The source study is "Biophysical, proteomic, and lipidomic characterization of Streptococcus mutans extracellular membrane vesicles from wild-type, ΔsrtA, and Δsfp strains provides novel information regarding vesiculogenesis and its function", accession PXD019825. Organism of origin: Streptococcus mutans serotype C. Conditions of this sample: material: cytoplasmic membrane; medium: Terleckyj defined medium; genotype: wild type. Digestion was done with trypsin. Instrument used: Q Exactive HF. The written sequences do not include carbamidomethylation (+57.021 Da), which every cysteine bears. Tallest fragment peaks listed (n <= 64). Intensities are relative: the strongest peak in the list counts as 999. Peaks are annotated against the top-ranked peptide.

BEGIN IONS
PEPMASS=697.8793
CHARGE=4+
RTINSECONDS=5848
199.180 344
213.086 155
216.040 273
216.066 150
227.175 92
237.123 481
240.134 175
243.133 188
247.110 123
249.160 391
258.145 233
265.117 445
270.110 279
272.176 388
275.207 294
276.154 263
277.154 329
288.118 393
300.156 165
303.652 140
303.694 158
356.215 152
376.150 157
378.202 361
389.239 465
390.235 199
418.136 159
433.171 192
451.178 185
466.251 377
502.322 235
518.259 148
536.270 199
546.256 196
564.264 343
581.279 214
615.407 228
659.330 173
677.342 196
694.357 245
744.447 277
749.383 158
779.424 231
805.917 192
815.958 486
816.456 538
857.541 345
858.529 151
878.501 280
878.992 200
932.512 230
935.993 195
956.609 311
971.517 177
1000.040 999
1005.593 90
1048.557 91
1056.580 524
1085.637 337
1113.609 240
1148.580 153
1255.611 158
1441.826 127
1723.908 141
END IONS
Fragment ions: 258.145 = y2-H2O, 270.110 = int. GET-H2O, 276.154 = y2, 288.118 = int. GET, 300.156 = b3, 356.215 = int. LEL, 378.202 = int. TYL, 389.239 = y3, 390.235 = int. YLI, 502.322 = y4, 536.270 = a5, 546.256 = b5-H2O, 564.264 = b5, 615.407 = y5, 659.330 = b6-H2O, 677.342 = b6, 744.447 = y6, 857.541 = y7, 878.501 = y15^2, 935.993 = y16^2, 956.609 = y8, 971.517 = y17^2, 1000.040 = y18^2, 1056.580 = y19^2, 1085.637 = y9, 1441.826 = y12
Putative IDs:
#1 IGETYLIGADGEKNNKEVLELILEK (prob. 0.99)
PTMs: none
Monoisotopic mass: 2787.4906 Da
Explained intensity: 46%
From protein: dTDP-glucose 4,6-dehydratase (rmlB, P95780)
Protein's organism: Streptococcus mutans
Measured neutral mass: 2787.488 Da